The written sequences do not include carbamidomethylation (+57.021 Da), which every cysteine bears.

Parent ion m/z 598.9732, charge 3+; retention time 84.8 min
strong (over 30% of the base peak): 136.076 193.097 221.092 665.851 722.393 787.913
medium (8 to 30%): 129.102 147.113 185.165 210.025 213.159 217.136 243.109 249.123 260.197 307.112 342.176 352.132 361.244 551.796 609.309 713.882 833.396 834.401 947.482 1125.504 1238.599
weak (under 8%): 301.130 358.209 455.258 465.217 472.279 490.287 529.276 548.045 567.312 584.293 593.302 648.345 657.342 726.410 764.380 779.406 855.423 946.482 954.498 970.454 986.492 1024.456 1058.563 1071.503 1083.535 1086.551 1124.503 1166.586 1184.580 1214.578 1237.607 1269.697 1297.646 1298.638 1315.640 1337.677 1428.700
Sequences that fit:
1) GYMLLDRENNVETLK	99%
Modifications: none; Elemental formula: C77H127N21O26S; Calculated mass: 1793.8982 Da; Precursor error: -0.2 ppm; Matched intensity: 68%; Cleavages seen: 10 of 14; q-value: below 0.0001; Taxon: Caenorhabditis elegans
Fragment annotation: 193.097 a2 | 722.393 y12 2+ | 665.851 y11 2+ | 787.913 y13 2+ | 136.076 imm. Y | 221.092 b2 | 129.102 y1-H2O | 609.309 y10 2+ | 147.113 y1 | 352.132 b3 | 551.796 y9 2+ | 361.244 y3 | 260.197 y2 | 713.882 y12-NH3 2+ | 779.406 y13-NH3 2+ | 946.482 y8 | 490.287 y4 | 657.342 y11-NH3 2+ | 472.279 y4-H2O | 593.302 p-NH3 3+ | 465.217 b4

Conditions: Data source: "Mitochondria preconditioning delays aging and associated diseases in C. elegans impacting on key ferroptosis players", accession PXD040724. This sample is of Caenorhabditis elegans origin. Sample conditions: material: whole worms; extract: tryptic digest of worm lysate. Cleavage enzyme: trypsin. Spectrometer: Q Exactive.